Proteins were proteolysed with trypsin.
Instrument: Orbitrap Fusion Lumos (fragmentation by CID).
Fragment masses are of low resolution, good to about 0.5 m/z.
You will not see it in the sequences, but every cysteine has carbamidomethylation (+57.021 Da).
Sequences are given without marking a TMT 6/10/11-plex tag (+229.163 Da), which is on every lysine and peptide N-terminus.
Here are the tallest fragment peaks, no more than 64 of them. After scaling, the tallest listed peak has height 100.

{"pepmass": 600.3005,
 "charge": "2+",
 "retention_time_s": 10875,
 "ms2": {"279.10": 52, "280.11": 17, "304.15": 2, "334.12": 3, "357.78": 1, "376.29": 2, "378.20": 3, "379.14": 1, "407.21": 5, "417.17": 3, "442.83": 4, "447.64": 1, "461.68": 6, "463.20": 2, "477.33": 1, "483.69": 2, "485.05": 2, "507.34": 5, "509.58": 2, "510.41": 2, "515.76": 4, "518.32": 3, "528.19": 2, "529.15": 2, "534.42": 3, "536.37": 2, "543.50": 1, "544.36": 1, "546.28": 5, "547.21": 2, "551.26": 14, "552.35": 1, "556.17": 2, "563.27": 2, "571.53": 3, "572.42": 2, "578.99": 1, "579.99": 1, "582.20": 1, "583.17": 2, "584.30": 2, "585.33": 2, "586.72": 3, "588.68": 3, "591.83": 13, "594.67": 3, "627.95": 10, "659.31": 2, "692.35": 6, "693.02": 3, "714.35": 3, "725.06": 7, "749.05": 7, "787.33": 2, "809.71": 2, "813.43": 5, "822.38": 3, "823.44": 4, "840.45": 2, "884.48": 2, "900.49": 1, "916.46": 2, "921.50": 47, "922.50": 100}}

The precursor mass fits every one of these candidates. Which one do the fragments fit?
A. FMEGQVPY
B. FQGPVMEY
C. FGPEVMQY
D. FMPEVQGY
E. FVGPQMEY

(A)

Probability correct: 0.98
Peak annotations:
mz,ion
279.10,y2
921.50,b6
692.35,y6
546.28,y5-NH3
823.44,y7
822.38,b5
378.20,y3
547.21,y5-NH3 isotope